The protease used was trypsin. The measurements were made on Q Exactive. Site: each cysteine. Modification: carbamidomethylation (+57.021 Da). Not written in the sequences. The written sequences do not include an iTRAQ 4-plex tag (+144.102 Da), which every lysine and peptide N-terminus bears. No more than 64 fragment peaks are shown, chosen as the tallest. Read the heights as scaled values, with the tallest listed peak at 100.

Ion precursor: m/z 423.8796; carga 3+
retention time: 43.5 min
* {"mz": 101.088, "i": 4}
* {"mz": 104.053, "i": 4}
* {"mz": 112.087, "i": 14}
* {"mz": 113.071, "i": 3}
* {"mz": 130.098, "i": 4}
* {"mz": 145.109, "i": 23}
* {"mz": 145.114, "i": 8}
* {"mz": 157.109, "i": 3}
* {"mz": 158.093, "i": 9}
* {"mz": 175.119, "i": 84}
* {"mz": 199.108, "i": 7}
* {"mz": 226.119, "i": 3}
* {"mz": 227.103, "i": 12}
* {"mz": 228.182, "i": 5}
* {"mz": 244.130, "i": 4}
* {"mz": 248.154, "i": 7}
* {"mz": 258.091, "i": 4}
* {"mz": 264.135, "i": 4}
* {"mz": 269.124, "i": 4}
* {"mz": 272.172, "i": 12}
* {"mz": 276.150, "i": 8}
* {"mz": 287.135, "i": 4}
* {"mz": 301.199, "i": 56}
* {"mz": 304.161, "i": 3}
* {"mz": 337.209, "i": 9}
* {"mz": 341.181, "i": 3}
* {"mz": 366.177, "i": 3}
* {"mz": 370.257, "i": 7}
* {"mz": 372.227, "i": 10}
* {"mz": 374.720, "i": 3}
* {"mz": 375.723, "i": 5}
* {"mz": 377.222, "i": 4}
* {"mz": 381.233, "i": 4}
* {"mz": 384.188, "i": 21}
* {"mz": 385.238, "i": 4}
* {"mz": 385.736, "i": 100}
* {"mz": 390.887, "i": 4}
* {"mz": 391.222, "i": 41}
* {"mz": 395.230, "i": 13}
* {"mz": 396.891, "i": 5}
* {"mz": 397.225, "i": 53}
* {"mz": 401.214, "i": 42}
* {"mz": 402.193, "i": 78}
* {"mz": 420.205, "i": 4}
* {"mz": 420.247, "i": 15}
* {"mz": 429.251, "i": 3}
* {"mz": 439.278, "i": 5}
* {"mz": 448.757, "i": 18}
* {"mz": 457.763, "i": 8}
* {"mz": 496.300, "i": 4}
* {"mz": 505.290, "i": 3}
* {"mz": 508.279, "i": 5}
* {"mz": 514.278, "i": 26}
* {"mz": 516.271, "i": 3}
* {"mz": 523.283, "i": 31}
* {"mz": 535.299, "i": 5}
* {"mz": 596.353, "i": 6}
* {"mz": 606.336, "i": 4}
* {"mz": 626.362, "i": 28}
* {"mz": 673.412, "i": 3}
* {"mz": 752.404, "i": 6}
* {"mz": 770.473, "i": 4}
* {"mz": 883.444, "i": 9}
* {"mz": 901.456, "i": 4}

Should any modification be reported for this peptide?
Reportable modification: yes; phosphorylation on S3.

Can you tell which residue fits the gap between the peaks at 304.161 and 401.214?
The step is 97.053; proline (P) has residue mass 97.053 and matches it.

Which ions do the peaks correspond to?
y5++ = 385.736, y1+ = 175.119, b3-H3PO4+ = 402.193, y3+ = 401.214, parent-H3PO4+++ = 391.222, whole tag = 145.109, y3-NH3+ = 384.188, y7-H3PO4++ = 448.757, y6-H3PO4++ = 420.247, Imm-R-NH3 = 112.087, int PE = 227.103, y1-NH3+ = 158.093, y4++ = 337.209, b1+ = 276.150, int PK = 370.257, int PE-CO = 199.108, a1+ = 248.154, int PKPE = 596.353, y5-NH3++ = 377.222, y2-NH3+ = 287.135, Imm-M = 104.053, y4+ = 673.412, y1-H2O+ = 157.109, y2+ = 304.161

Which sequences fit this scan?
* MGS[+79.9663]PKPER 99%

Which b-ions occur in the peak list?
b1.

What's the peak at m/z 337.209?
The annotation at m/z 337.209 is y4++, which stands for the last 4 residues (KPER), charge 2+.